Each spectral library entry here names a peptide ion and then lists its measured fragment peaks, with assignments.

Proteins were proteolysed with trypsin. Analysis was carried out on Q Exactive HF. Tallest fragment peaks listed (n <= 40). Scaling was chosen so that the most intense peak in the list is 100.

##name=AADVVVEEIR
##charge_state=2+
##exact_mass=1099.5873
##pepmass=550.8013
m/z (Th) | intensity | label
:--- | :--- | :---
120.081 | 37 | 
129.102 | 100 | 
130.086 | 19 | 
133.086 | 18 | 
136.076 | 44 | 
143.082 | 21 | b2
143.118 | 8 | 
147.113 | 22 | 
158.093 | 11 | y1-NH3
159.077 | 8 | 
159.092 | 15 | 
159.113 | 39 | 
169.097 | 9 | 
169.133 | 9 | 
171.112 | 9 | 
171.150 | 9 | 
173.129 | 14 | 
175.119 | 42 | y1
181.097 | 8 | 
185.164 | 12 | 
186.124 | 11 | 
187.072 | 9 | 
187.108 | 26 | 
197.129 | 11 | 
199.107 | 8 | 
199.144 | 10 | 
199.181 | 12 | 
201.123 | 15 | 
209.103 | 15 | 
213.086 | 11 | 
215.138 | 8 | 
216.632 | 11 | 
258.109 | 46 | b3
288.203 | 27 | y2
304.177 | 8 | 
329.183 | 10 | 
544.286 | 8 | 
645.355 | 36 | y5
744.428 | 46 | y6
873.445 | 14 | 
Match probability: 99%

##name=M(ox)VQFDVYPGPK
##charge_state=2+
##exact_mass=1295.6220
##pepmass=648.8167
m/z (Th) | intensity | label
:--- | :--- | :---
120.081 | 35 | F immonium
120.957 | 11 | 
129.102 | 96 | y1-H2O
130.087 | 18 | y1-NH3
136.075 | 55 | Y immonium
143.119 | 24 | 
147.113 | 21 | y1
155.118 | 46 | 
156.077 | 14 | 
159.091 | 17 | 
169.134 | 17 | 
173.093 | 20 | 
173.128 | 16 | 
175.119 | 27 | 
181.101 | 11 | 
197.128 | 15 | 
211.145 | 12 | 
219.080 | 14 | 
219.115 | 65 | a2
228.134 | 33 | internal VQ
244.166 | 29 | y2
268.168 | 12 | 
301.187 | 18 | y3
375.170 | 21 | b3
398.239 | 100 | y4
450.235 | 23 | 
479.242 | 14 | 
561.301 | 24 | y5
733.540 | 14 | 
1219.814 | 12 | 
Match probability: 99%

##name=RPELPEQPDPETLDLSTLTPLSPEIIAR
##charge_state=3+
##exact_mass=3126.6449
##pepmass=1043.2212
m/z (Th) | intensity | label
:--- | :--- | :---
120.081 | 8 | 
156.077 | 7 | 
175.119 | 7 | y1
199.107 | 11 | internal TP
213.086 | 10 | internal PD
215.140 | 15 | internal TL
227.102 | 25 | internal PE
266.149 | 8 | 
298.175 | 8 | internal PLS
310.140 | 14 | internal PDP
328.149 | 12 | internal PET
330.166 | 7 | internal TLD
340.186 | 7 | internal PEL
355.160 | 12 | internal PEQ
383.204 | 7 | b3
421.179 | 7 | 
438.210 | 37 | 
439.191 | 16 | 
472.322 | 8 | y4
496.287 | 18 | b4
538.254 | 8 | 
556.264 | 20 | internal PETLD
698.418 | 22 | y6
722.382 | 13 | b6
768.341 | 11 | 
785.451 | 17 | y7
850.440 | 45 | b7
898.523 | 7 | y8
995.589 | 100 | y9
1052.613 | 11 | 
1062.523 | 54 | b9
1064.517 | 8 | 
1071.515 | 11 | 
1072.502 | 8 | 
1096.632 | 47 | y10
1209.718 | 14 | y11
1288.605 | 8 | b11
1310.755 | 9 | y12
1397.790 | 8 | y13
1617.745 | 8 | 
Match probability: 99%

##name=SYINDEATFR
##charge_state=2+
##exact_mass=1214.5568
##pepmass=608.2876
m/z (Th) | intensity | label
:--- | :--- | :---
120.081 | 44 | F immonium
129.102 | 94 | 
130.087 | 11 | 
136.076 | 96 | Y immonium
141.102 | 8 | 
143.118 | 12 | 
147.113 | 15 | 
155.082 | 9 | 
156.077 | 14 | 
157.133 | 9 | 
158.093 | 9 | y1-NH3
159.092 | 15 | 
160.076 | 8 | 
171.113 | 9 | 
173.129 | 12 | 
175.119 | 41 | y1
178.086 | 12 | 
185.129 | 8 | 
201.123 | 14 | 
203.102 | 14 | 
218.558 | 9 | 
223.108 | 100 | a2
226.154 | 8 | 
240.134 | 11 | 
244.167 | 10 | 
251.103 | 24 | b2
283.144 | 9 | 
305.161 | 8 | y2-NH3
337.223 | 10 | 
365.218 | 17 | 
494.275 | 14 | y4
545.302 | 9 | 
623.316 | 24 | y5
658.391 | 9 | 
738.342 | 15 | y6
830.444 | 9 | 
852.388 | 34 | y7
901.468 | 9 | 
948.429 | 8 | 
965.464 | 20 | y8
Match probability: 99%